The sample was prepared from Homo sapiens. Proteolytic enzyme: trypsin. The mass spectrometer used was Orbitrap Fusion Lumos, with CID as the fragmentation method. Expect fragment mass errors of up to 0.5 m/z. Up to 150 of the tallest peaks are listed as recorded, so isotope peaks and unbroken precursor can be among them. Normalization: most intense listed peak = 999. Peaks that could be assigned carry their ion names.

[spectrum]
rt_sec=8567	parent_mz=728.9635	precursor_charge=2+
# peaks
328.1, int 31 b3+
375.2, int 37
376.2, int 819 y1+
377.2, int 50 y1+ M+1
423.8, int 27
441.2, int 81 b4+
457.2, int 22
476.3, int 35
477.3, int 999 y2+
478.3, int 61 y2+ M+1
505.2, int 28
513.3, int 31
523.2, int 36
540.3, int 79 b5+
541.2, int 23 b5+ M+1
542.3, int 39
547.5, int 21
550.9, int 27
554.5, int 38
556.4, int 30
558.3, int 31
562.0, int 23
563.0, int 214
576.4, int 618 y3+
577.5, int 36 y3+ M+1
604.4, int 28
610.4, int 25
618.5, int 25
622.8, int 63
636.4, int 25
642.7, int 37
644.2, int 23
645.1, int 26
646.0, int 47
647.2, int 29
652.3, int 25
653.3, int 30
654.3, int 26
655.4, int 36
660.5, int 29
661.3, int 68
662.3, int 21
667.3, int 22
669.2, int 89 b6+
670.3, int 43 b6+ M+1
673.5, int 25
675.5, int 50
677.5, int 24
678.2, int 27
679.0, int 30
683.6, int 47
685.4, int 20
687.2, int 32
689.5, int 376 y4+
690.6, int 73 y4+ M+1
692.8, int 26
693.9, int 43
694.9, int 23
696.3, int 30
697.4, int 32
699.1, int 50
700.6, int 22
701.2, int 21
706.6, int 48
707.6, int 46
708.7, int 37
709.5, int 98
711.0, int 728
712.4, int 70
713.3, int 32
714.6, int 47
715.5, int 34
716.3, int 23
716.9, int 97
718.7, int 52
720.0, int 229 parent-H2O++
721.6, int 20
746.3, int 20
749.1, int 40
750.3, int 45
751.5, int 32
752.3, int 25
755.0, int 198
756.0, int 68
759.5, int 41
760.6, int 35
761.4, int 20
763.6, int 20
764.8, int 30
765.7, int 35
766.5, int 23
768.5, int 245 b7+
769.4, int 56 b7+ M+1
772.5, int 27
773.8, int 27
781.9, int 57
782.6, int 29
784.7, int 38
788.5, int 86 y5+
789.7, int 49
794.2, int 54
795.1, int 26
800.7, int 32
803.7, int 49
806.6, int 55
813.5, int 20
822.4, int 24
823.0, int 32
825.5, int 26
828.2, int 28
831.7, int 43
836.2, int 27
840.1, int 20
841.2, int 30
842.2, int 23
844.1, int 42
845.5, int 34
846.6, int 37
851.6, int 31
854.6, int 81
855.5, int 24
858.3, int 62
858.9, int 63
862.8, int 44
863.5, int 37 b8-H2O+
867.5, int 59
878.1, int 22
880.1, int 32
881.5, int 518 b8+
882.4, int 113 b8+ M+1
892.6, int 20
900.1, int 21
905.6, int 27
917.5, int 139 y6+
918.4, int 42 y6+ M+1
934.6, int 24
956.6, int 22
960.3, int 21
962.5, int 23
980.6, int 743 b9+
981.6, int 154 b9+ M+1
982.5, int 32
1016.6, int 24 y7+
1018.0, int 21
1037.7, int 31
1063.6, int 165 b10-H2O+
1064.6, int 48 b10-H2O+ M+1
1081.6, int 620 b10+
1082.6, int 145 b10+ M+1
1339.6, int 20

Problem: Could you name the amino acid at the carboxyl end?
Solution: K, lysine.

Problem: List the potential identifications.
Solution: VLDLVEVLVTK(+229.16)
Estimated probability: 99%

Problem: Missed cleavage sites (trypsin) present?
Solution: There are none.

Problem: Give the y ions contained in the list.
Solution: y1, y2, y3, y4, y5, y6 and y7.

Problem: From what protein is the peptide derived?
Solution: Myb-binding protein 1A (MYBBP1A, Q9BQG0), residues 828 to 838.

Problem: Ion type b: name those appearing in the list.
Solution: b3, b4, b5, b6, b7, b8, b9 and b10.